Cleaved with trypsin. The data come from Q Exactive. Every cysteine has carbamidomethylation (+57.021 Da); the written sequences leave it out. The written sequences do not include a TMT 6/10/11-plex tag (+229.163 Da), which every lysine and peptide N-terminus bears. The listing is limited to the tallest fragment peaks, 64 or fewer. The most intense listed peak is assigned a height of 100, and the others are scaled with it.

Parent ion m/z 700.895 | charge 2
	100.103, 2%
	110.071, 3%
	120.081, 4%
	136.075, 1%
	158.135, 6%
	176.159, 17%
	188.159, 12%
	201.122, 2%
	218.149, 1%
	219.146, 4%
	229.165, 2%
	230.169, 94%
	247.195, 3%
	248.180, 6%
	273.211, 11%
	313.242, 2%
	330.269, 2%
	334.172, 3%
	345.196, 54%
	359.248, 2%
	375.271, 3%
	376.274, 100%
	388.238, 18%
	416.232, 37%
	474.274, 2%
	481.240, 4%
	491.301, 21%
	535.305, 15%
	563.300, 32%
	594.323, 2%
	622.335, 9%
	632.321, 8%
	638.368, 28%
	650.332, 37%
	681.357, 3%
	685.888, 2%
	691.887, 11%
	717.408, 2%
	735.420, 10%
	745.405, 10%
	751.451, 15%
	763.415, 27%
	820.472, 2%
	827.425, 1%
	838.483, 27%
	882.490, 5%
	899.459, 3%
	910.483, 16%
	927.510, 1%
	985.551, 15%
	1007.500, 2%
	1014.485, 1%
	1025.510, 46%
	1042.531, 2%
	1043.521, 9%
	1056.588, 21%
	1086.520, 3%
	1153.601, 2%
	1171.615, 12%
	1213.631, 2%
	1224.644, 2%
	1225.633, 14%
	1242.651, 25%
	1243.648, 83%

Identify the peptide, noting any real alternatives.
- DAFSLFDK (very high)

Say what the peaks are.
Imm-F = 120.081; int SL = 201.122; cleaved tag = 230.169; b(1) = 345.196; y(1)-NH3 = 359.248; y(1) = 376.274; a(2) = 388.238; b(2) = 416.232; y(2)-NH3 = 474.274; y(2) = 491.301; a(3) = 535.305; b(3) = 563.300; a(4) = 622.335; b(4)-H2O = 632.321; y(3) = 638.368; b(4) = 650.332; precursor-H2O^2 = 691.887; a(5) = 735.420; b(5)-H2O = 745.405; y(4) = 751.451; b(5) = 763.415; y(5)-H2O = 820.472; y(5) = 838.483; a(6) = 882.490; b(6) = 910.483; y(6) = 985.551; b(7)-H2O = 1007.500; b(7) = 1025.510; y(7) = 1056.588